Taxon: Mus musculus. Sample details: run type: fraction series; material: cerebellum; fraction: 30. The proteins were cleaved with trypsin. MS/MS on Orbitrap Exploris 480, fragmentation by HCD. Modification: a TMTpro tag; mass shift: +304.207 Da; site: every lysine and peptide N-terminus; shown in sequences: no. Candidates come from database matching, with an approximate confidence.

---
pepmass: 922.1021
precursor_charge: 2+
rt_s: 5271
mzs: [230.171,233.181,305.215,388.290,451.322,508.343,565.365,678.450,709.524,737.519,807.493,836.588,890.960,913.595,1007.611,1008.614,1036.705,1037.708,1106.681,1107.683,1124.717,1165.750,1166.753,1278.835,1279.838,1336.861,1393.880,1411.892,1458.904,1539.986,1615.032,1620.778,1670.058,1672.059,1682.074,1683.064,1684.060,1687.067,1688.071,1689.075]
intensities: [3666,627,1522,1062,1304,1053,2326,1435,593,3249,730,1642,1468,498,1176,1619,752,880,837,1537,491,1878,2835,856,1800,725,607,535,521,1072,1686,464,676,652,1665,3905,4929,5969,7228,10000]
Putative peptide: KVSLELGGK (0.99)
Theoretical neutral mass: 1842.1760 Da | Precursor mass error: +7.4 ppm | Intensity explained: 26% | Neutral mass: 1842.190 Da | Residues whose order the peaks leave open: S3-L4
Peak assignments:
- 305.215: whole tag
- 451.322: y(1)
- 508.343: y(2)
- 565.365: y(3)
- 678.450: y(4)
- 709.524: a(1)
- 737.519: b(1)
- 807.493: y(5)
- 836.588: b(2)
- 1007.611: y(7)
- 1036.705: b(4)
- 1037.708: b(4) 13C
- 1106.681: y(8)
- 1165.750: b(5)
- 1278.835: b(6)